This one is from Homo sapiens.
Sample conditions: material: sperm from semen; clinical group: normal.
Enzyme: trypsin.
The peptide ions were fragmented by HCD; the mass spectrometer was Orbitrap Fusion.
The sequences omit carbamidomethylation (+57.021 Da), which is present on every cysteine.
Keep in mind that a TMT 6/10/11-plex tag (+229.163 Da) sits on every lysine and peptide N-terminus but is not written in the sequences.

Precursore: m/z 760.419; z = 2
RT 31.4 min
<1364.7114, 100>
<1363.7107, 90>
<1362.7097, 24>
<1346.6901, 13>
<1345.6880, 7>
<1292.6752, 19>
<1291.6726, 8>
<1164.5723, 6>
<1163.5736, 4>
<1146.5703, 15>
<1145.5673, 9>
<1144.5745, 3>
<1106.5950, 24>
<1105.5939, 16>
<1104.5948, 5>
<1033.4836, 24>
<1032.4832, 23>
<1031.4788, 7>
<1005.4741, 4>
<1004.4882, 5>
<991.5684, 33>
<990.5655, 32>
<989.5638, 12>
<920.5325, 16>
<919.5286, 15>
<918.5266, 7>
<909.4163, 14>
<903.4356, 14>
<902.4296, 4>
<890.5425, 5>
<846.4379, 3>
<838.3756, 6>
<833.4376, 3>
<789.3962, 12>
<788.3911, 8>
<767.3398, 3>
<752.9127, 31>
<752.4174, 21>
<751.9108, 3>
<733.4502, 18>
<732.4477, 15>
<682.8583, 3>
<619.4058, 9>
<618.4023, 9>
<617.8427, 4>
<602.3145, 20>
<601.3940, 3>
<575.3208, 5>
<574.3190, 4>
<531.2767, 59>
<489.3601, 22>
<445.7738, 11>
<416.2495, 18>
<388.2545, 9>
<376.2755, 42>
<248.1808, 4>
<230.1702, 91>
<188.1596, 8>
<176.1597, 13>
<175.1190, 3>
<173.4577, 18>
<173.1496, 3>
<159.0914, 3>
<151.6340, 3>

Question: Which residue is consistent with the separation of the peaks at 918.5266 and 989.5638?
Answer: Delta = 71.0372; match: alanine (A) (residue mass 71.0371).

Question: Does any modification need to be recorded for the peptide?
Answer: No reportable modification.

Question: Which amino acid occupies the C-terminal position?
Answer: Lysine (K).

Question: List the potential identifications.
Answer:
* WDAWNELK (prob. 0.99)

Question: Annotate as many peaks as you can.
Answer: 159.0914 = W immonium, 230.1702 = tag ion, 376.2755 = y1, 388.2545 = a1, 416.2495 = b1, 489.3601 = y2, 531.2767 = b2, 574.3190 = a3, 602.3145 = b3, 618.4023 = y3, 732.4477 = y4, 751.9108 = p-NH3²⁺, 788.3911 = b4, 902.4296 = b5, 918.5266 = y5, 989.5638 = y6, 1031.4788 = b6, 1104.5948 = y7

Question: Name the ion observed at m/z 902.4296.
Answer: At m/z 902.4296 the ion is b5, which denotes the first 5 residues (WDAWN), charge 1+.